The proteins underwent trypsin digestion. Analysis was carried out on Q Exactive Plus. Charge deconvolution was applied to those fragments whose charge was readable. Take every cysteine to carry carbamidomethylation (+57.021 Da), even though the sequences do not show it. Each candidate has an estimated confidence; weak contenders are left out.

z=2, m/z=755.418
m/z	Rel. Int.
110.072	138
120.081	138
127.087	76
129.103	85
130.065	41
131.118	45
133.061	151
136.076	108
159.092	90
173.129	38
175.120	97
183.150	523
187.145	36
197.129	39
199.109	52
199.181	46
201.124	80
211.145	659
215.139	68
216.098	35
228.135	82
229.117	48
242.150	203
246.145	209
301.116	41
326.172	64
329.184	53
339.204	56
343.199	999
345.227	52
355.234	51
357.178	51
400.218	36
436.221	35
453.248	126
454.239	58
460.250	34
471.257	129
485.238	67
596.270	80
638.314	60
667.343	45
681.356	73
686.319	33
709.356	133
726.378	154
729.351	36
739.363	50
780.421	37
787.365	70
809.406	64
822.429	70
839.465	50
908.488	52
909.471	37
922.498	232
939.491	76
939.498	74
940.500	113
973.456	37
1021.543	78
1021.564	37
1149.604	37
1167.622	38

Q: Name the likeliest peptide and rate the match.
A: LQLADNALTVQPLN
Reliability: 0.99

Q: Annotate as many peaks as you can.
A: 133.061 = y1 | 246.145 = y2 | 343.199 = y3 | 471.257 = y4 | 242.150 = b2 | 355.234 = b3 | 726.378 = b7 | 839.465 = b8 | 228.135 = y2-18 | 229.117 = y2-17 | 326.172 = y3-17 | 453.248 = y4-18 | 638.314 = b6-17 | 709.356 = b7-17 | 922.498 = b9-18 | 1021.564 = b10-18 | 173.129 = internal TV-28 | 183.150 = internal PL-28 | 187.145 = internal LT-28 | 197.129 = internal LT-18 | 201.124 = internal TV | 211.145 = internal PL | 215.139 = internal LT | 301.116 = internal ADN | 329.184 = internal TVQ | 339.204 = internal QPL | 400.218 = internal NALT

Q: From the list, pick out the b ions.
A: b2, b3, b7 and b8.

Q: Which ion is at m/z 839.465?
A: The ion b8 accounts for m/z 839.465: the first 8 residues (LQLADNAL), charge 1+.